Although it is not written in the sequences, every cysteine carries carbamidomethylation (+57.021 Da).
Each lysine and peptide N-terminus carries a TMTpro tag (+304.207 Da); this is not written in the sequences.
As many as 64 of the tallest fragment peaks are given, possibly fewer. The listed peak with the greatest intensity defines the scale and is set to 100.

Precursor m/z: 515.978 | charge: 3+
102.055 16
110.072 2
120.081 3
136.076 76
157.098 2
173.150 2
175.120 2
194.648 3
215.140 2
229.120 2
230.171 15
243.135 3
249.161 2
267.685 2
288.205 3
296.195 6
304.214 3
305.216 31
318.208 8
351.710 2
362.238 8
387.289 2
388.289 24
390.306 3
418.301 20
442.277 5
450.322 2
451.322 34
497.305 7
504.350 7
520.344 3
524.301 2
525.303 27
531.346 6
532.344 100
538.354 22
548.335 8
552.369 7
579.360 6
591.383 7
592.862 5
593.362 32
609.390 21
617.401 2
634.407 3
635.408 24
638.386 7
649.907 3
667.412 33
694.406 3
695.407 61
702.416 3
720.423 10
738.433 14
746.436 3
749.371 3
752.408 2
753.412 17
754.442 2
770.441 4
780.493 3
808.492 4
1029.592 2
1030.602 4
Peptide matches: {"LNYIEGTK": "secure"}
Modifications: only the fixed ones | Calculated monoisotopic mass: 1544.9059 Da | Intensity explained: 61% | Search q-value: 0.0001 | Residues whose order the peaks leave open: none
Peak assignments:
102.055 16 E immonium
110.072 2 ?
120.081 3 ?
136.076 76 Y immonium
157.098 2 ?
173.150 2 ?
175.120 2 ?
194.648 3 ?
215.140 2 int. IE-CO
229.120 2 ?
230.171 15 ?
243.135 3 int. IE
249.161 2 ?
267.685 2 y2-H2O^2+
288.205 3 ?
296.195 6 y3-H2O^2+
304.214 3 ?
305.216 31 cleaved tag
318.208 8 ?
351.710 2 ?
362.238 8 ?
387.289 2 ?
388.289 24 ?
390.306 3 a1
418.301 20 b1
442.277 5 ?
450.322 2 ?
451.322 34 y1
497.305 7 ?
504.350 7 a2
520.344 3 ?
524.301 2 ?
525.303 27 ?
531.346 6 ?
532.344 100 b2
538.354 22 ?
548.335 8 ?
552.369 7 y2
579.360 6 ?
591.383 7 y3-H2O
592.862 5 ?
593.362 32 ?
609.390 21 y3
617.401 2 ?
634.407 3 ?
635.408 24 ?
638.386 7 ?
649.907 3 ?
667.412 33 a3
694.406 3 ?
695.407 61 b3
702.416 3 ?
720.423 10 y4-H2O
738.433 14 y4
746.436 3 ?
749.371 3 ?
752.408 2 ?
753.412 17 ?
754.442 2 ?
770.441 4 ?
780.493 3 a4
808.492 4 b4
1029.592 2 ?
1030.602 4 ?

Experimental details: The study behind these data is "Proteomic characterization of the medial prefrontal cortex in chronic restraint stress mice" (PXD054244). The sample was taken from Mus musculus. Experimental condition: material: medial prefrontal cortex. Cleaved with trypsin. Spectra from Orbitrap Fusion Lumos.